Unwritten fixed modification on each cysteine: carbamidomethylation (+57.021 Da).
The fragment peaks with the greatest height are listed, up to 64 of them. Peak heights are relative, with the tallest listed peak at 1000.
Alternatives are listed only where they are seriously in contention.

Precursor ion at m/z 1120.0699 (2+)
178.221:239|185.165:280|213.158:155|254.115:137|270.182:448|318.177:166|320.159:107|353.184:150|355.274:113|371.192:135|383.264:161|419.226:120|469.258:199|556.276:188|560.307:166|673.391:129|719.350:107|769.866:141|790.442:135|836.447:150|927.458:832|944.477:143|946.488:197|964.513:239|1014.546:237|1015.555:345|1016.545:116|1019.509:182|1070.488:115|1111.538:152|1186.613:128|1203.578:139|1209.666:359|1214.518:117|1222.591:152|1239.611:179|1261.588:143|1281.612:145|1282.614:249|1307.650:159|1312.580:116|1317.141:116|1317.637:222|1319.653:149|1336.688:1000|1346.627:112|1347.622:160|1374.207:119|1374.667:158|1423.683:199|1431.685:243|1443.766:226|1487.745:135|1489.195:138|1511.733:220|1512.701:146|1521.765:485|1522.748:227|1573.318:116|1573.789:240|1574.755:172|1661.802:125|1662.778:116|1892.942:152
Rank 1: no peptide assigned
Measured neutral mass: 2238.125 Da

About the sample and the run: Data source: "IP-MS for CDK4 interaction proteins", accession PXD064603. The material is from Homo sapiens. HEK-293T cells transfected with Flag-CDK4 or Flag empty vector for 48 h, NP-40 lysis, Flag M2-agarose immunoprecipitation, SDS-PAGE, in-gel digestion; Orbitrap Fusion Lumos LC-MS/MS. Digested with trypsin. The instrument was Orbitrap Fusion Lumos, and the fragmentation method was HCD.